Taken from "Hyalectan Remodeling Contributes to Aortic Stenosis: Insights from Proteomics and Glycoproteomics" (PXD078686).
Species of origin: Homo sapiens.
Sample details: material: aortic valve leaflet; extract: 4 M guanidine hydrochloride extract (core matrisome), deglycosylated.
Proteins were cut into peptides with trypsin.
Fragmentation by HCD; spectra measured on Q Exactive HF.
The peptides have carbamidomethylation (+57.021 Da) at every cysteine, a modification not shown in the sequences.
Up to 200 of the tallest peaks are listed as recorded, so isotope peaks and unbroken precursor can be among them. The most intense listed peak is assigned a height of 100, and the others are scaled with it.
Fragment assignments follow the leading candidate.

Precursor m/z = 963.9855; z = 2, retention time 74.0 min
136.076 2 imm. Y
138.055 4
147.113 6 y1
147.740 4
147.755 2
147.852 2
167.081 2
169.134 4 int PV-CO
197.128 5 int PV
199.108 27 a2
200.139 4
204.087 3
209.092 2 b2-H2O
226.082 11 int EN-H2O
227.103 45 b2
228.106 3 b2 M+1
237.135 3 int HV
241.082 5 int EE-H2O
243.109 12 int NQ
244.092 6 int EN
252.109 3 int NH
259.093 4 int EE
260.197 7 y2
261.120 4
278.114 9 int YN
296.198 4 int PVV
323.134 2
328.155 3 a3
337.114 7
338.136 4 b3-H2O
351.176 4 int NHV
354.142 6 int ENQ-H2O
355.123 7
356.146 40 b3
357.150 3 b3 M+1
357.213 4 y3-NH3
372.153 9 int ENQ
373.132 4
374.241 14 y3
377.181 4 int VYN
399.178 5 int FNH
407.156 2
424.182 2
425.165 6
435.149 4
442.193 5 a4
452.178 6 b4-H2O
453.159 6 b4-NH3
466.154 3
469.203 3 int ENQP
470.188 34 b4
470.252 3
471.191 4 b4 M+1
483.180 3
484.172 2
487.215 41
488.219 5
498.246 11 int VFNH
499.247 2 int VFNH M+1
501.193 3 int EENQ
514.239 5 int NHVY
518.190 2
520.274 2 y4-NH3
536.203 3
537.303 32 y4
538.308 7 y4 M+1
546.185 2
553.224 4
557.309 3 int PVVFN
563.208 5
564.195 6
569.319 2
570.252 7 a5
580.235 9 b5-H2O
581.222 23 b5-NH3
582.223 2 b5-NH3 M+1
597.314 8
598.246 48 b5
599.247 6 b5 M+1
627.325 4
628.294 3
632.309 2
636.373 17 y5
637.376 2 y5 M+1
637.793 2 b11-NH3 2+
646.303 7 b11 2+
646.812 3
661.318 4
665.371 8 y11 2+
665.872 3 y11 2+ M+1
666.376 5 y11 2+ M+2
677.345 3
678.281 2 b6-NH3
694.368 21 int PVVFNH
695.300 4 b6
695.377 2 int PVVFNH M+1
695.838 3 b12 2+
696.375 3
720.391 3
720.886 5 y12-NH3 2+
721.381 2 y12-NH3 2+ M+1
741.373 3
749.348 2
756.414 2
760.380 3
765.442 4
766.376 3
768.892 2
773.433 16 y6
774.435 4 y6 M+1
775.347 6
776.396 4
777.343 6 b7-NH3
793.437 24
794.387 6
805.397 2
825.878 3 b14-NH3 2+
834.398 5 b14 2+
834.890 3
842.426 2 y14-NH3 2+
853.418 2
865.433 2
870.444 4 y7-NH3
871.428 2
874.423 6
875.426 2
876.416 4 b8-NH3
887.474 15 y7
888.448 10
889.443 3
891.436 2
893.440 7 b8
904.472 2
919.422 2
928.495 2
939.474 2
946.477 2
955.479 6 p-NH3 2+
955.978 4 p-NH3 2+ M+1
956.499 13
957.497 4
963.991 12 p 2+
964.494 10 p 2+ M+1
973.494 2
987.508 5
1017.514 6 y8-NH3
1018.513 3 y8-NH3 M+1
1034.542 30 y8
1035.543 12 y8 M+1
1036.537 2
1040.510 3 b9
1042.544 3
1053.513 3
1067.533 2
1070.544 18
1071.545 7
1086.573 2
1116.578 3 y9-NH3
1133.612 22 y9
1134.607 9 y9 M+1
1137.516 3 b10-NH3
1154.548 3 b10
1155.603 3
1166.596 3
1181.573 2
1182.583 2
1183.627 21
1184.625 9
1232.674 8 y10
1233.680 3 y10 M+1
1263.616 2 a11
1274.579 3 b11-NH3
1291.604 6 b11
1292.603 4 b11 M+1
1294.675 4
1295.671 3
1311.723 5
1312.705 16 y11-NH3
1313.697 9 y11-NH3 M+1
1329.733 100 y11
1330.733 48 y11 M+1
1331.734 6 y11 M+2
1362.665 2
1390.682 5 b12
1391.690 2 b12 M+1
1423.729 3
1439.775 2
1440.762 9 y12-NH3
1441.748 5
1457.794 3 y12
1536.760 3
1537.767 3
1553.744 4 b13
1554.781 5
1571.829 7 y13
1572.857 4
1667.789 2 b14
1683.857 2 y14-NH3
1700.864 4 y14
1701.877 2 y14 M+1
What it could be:
* PEENQPVVFNHVYNIK - very strong, 99%
Calculated mass: 1925.9636 Da
Precursor mass error: -3.7 ppm
Bond coverage: 14 of 15
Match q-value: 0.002
Source protein: Tenascin (TNC, P24821)
Taxon: Homo sapiens
Precursor neutral mass: 1925.956 Da
Peptide ends: one end was not made by the enzyme
Order not shown by the fragments: P1-E2